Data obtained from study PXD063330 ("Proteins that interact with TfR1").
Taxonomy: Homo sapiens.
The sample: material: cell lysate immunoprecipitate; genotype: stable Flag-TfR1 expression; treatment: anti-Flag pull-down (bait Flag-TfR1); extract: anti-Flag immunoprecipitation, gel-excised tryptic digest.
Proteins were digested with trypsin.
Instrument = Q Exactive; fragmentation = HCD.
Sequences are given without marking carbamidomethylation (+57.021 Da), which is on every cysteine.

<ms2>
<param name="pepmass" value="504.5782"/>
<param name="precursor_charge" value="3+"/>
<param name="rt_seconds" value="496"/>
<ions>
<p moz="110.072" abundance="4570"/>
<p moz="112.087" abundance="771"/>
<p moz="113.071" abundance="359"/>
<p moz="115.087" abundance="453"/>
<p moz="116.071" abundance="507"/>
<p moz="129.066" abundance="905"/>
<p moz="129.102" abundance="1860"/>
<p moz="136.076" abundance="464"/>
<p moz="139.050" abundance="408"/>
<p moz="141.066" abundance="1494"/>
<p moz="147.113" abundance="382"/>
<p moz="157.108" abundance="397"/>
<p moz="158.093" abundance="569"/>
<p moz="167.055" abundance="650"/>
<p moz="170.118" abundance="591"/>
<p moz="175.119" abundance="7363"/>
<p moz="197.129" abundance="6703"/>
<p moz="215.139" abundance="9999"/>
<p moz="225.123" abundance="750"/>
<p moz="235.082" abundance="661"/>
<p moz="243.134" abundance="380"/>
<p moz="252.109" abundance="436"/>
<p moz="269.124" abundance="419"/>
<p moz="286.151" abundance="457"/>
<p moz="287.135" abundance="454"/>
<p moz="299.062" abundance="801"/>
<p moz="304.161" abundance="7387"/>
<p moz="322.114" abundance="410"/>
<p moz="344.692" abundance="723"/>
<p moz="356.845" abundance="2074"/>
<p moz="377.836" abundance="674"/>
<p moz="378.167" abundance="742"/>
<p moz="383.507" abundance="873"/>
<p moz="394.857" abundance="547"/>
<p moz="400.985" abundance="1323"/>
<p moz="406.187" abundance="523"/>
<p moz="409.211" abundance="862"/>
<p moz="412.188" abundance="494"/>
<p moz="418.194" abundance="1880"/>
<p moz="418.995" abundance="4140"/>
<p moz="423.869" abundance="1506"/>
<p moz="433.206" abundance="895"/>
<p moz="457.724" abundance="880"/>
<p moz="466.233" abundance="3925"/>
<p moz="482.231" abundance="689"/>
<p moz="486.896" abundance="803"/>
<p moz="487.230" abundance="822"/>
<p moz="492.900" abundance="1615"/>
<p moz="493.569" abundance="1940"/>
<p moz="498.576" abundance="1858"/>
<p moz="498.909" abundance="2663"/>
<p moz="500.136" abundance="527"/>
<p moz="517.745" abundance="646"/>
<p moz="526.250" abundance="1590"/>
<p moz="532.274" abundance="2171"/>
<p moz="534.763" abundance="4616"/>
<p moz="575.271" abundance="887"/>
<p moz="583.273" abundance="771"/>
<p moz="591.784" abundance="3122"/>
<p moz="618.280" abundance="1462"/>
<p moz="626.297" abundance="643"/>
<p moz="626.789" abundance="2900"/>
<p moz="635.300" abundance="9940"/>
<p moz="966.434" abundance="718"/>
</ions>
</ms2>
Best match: ELSNHNERVEER (99%)
Modified residues: none
Formula: C60H98N22O24
Theoretical neutral mass: 1510.7124 Da
Error: +0.2 ppm
Share of listed intensity explained: 65%
Cleavages seen: 10 of 11
Fragment matches: 110.072 [imm(H)]; 112.087 [imm(R-NH3)]; 157.108 [y1-H2O]; 158.093 [y1-NH3]; 175.119 [y1]; 215.139 [a2]; 225.123 [b2-H2O]; 243.134 [b2]; 252.109 [int(NH)]; 286.151 [y2-H2O]; 287.135 [y2-NH3]; 304.161 [y2]; 344.692 [y5++]; 394.857 [y9+++]; 409.211 [y6++]; 423.869 [y10+++]; 433.206 [y3]; 457.724 [y7-NH3++]; 466.233 [y7++]; 498.576 [precursor-H2O+++]; 498.909 [precursor-H2O+++ isotope]; 526.250 [y8-NH3++]; 532.274 [y4]; 534.763 [y8++]; 583.273 [y9-NH3++]; 591.784 [y9++]; 626.297 [y10-H2O++]; 626.789 [y10-NH3++]; 635.300 [y10++]